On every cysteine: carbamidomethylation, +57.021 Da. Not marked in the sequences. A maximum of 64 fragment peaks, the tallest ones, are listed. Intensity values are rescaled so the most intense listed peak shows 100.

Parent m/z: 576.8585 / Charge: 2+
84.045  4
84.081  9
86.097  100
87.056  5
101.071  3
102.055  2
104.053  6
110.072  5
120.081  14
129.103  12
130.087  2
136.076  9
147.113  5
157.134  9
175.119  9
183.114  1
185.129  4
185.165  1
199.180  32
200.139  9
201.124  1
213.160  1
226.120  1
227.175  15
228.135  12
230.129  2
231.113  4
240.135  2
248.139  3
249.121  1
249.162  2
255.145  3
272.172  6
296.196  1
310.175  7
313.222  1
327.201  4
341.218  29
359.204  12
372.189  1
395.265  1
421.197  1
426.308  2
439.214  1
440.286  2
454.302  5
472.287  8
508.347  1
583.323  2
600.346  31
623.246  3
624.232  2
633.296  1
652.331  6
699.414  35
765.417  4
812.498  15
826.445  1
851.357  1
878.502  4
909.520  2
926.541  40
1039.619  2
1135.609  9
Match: ILNLVQISPR
Probability: 0.99
Modifications: none; Molecular formula: C52H93N15O14; Error: -0.2 ppm; Intensity explained: 74%; Bond coverage: 9 of 9; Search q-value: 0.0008; Source protein: Vitellogenin (NEMVEDRAFT_v1g205229, A7S177); Position in protein: 207-216; Observed mass: 1151.702 Da
Peak assignments:
84.045	immonium Q-NH3
86.097	immonium L/I
87.056	immonium N
101.071	immonium Q
175.119	y1
183.114	internal IS-H2O
185.165	internal LV-CO
199.180	a2
200.139	internal LN-CO
201.124	internal IS
213.160	internal LV
227.175	b2
228.135	internal LN
255.145	y2-NH3
272.172	y2
313.222	a3
327.201	internal NLV
341.218	b3
359.204	y3
426.308	a4
440.286	internal LNLV
454.302	b4
472.287	y4
583.323	y5-NH3
600.346	y5
699.414	y6
812.498	y7
909.520	y8-NH3
926.541	y8
1039.619	y9

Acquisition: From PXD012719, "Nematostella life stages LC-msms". Source species: Nematostella vectensis. Cleaved with trypsin. Acquisition was done on Q Exactive. Charge deconvolution was applied to those fragments whose charge was readable.